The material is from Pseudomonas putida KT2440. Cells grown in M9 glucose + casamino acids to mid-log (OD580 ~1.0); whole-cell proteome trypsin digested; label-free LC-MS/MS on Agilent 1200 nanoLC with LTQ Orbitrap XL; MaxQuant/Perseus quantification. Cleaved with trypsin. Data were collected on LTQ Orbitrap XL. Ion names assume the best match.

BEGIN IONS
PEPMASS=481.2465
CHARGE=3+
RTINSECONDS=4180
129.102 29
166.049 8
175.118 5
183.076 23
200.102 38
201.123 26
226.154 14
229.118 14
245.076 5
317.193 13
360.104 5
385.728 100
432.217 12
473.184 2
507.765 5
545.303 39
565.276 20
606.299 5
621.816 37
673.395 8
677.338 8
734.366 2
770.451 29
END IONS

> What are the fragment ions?
175.12 -> y1 | 183.08 -> b2-NH3 | 200.10 -> b2 | 201.12 -> LD-CO internal | 226.15 -> PK internal | 229.12 -> LD internal | 245.08 -> DE internal | 317.19 -> y3 | 360.10 -> DED internal | 385.73 -> y7++ | 432.22 -> y4 | 473.18 -> LDED internal | 507.77 -> y9++ | 545.30 -> y5 | 565.28 -> y10++ | 621.82 -> y11++ | 673.40 -> y6 | 677.34 -> y12-NH3++ | 770.45 -> y7

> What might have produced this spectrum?
AQLDEDPKLDAAR
Certainty: 0.99
Lower-ranked matches: none in contention

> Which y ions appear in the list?
y1, y3, y4, y5, y6, y7, y9, y10 and y11.